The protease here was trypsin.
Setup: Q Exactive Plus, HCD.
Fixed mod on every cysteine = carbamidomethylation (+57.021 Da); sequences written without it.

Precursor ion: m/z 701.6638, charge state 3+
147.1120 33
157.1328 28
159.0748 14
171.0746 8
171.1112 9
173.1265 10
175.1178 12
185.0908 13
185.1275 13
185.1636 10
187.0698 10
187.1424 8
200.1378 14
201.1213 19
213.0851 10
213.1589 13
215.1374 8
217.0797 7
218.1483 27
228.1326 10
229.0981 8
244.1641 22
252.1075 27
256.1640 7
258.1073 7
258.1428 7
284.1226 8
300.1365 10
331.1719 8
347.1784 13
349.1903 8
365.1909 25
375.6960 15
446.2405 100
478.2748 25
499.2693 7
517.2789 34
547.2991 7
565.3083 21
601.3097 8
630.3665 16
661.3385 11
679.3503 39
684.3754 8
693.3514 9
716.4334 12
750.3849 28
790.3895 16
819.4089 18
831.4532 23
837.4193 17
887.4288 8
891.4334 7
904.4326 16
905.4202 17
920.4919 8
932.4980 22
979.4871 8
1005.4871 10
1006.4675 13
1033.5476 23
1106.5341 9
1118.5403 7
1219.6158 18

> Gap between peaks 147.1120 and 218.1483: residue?
The step is 71.0363; alanine (A) has residue mass 71.0371 and matches it.

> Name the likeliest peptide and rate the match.
HNIISNASCTTNCLAPMAK [confident]

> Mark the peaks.
147.11 [y1+] | 157.13 [internal-LA-CO] | 159.07 [internal-AS] | 185.13 [internal-LA] | 200.14 [y2-H2O+] | 201.12 [y2-NH3+] | 218.15 [y2+] | 228.13 [internal-NI] | 229.10 [internal-PM] | 252.11 [b2+] | 300.14 [internal-APM] | 331.17 [b6-H2O++] | 347.18 [b3-H2O+] | 349.19 [y3+] | 365.19 [b3+] | 375.70 [b7++] | 446.24 [y4+] | 478.27 [b4+] | 517.28 [y5+] | 547.30 [b5-H2O+] | 565.31 [b5+] | 630.37 [y6+] | 661.34 [b6-H2O+] | 679.35 [b6+] | 750.38 [b7+] | 790.39 [y7+] | 819.41 [b8-H2O+] | 837.42 [b8+] | 904.43 [y8+] | 1005.49 [y9+] | 1106.53 [y10+]

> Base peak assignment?
The peak at m/z 446.2405 comes from y4+, that is, the last 4 residues (PMAK), charge 1+.

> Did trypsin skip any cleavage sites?
Zero.

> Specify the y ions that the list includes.
y1, y2, y3, y4, y5, y6, y7, y8, y9 and y10.

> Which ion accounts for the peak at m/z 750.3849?
Ion b7+ is the peak at m/z 750.3849: the first 7 residues (HNIISNA), charge 1+.